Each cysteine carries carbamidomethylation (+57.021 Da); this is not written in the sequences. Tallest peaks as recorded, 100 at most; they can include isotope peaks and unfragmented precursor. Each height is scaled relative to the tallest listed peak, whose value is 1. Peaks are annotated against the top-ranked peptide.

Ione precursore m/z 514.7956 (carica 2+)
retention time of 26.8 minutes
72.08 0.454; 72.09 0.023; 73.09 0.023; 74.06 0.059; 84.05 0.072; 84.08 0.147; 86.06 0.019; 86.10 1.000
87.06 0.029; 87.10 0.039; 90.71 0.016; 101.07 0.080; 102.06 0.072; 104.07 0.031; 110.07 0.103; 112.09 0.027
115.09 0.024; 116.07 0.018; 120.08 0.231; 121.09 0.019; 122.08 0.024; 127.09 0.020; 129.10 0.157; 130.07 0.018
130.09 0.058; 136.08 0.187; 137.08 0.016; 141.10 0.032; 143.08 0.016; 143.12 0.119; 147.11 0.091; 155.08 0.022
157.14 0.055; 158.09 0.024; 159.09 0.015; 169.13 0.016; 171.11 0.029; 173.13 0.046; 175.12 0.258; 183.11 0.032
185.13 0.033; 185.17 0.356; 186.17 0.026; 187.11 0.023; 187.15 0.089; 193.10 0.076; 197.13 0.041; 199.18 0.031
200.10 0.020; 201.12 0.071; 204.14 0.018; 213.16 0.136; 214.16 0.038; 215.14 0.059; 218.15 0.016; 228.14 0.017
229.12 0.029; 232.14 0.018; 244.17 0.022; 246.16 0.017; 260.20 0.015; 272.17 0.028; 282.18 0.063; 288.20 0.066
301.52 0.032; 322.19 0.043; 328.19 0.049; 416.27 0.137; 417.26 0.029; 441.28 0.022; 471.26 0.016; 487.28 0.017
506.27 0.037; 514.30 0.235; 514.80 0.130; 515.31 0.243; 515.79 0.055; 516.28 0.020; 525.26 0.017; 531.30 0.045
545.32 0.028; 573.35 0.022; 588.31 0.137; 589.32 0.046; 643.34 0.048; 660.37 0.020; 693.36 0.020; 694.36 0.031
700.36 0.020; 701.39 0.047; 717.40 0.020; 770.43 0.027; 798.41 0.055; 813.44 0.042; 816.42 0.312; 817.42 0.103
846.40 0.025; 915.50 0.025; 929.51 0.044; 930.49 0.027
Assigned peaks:
ion	m/z
y1 +R	175.12
y2 +A	246.16
y4 +GI	416.27
y5 +D	531.30
y6 +G	588.31
y7 +I	701.39
y8 +S[Formyl]	816.42
y9 +L	929.51
b2 +VL	213.16
b3 +S[Formyl]	328.19
b4 +I	441.28
y1-NH3	158.09
y8-H2O	798.41
a2	185.17
prec²⁺	514.80
internal IG-CO	143.12
internal IA-CO	157.14
internal IG	171.11
internal IA	185.13
internal LS[Formyl]-CO	201.12
internal LS[Formyl]	229.12
immonium V	72.08
immonium L/I	86.10
immonium R-NH3	112.09
immonium V isotope	73.09
immonium L/I isotope	87.10
a2 isotope	186.17
y6 isotope	589.32
y8 isotope	817.42
Best match: VLS[Formyl]IGDGIAR (0.90)
PTMs: formylation on S3; Elemental formula: C44H77N13O15; Calculated mass: 1027.5662 Da; Bonds covered: 8 of 9; From protein: ATP synthase F(1) complex subunit alpha, mitochondrial (ATP5F1A, P25705); Protein positions: 74-83; Taxon: Homo sapiens; Stretches of unproven order: G7-I8

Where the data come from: In terms of species, the sample is from Homo sapiens. The sample: material: kidney biopsy, formalin-fixed paraffin-embedded; clinical group: focal segmental glomerulosclerosis (children). Peptides were produced with trypsin as the protease. Fragment spectra were generated by HCD and measured on Q Exactive HF.